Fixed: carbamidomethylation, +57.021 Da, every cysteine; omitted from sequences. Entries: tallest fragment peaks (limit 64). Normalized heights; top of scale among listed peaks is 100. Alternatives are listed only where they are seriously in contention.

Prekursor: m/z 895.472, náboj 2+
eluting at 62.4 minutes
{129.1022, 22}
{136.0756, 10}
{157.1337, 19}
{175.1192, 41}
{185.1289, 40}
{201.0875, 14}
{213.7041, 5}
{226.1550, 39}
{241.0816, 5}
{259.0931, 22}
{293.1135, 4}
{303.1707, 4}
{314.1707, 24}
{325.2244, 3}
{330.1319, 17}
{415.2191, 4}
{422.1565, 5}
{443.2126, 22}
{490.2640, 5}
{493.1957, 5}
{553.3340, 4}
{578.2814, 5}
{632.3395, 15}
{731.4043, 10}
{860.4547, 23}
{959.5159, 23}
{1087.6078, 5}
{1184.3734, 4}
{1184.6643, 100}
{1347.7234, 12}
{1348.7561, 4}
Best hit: LAEEYPKVEVAASLDR
ID confidence: secure
Alternative assignments: none
Elemental formula: C79H128N20O27; Calculated mass: 1788.9258 Da; Matched intensity: 91%; Bond coverage: 11 of 15
Labelled peaks:
1184.6643 y11
175.1192 y1
185.1289 b2
226.1550 int PK
314.1707 b3
860.4547 y8
959.5159 y9
443.2126 b4
259.0931 int EE
157.1337 a2
330.1319 int AEE
632.3395 y6
201.0875 int AE
1347.7234 y12
731.4043 y7
136.0756 immonium Y
241.0816 int EE-H2O
1087.6078 y10
422.1565 int EEY
490.2640 y4
493.1957 int AEEY
553.3340 int PKVEV
293.1135 int EY
415.2191 a4
325.2244 int PKV

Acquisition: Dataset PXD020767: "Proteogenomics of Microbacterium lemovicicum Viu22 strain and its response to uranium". The sample derives from Microbacterium sp. LEw-1055. Sample conditions: strain: Viu22. Proteins were digested with trypsin. Instrument | Q Exactive HF.